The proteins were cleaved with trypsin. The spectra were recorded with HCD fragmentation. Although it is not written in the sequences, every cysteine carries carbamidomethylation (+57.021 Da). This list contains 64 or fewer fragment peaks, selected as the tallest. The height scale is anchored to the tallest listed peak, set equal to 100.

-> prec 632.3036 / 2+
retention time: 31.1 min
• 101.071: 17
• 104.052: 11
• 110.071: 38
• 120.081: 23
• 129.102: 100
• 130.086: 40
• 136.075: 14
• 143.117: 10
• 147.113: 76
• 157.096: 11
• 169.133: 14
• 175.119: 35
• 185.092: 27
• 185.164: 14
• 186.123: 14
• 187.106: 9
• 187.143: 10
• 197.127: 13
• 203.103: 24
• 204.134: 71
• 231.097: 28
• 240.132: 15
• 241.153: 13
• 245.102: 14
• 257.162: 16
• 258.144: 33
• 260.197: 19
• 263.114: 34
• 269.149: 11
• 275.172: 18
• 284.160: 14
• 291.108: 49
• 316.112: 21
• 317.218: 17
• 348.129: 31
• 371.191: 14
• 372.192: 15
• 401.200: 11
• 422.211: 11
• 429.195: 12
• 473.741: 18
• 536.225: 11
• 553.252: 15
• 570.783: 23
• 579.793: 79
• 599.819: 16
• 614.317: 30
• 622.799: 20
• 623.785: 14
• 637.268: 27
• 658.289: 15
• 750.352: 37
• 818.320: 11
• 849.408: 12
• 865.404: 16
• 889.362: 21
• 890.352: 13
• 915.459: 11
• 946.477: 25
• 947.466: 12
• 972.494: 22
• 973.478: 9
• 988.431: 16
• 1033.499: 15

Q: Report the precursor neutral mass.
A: Mass (neutral) 1262.593 Da, computed as (m/z − 1.00728) × 2.

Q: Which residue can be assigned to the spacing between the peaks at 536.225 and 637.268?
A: The residue matching the gap of 101.043 is threonine (T), residue mass 101.048.

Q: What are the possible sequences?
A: TESPVLTNSCR
Confidence: 99%

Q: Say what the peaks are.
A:
- 750.35: y6
- 175.12: y1
- 231.10: b2
- 637.27: y5
- 946.48: y8
- 203.10: a2
- 473.74: y8²⁺
- 1033.50: y9
- 623.79: precursor-NH3²⁺
- 849.41: y7
- 536.23: y4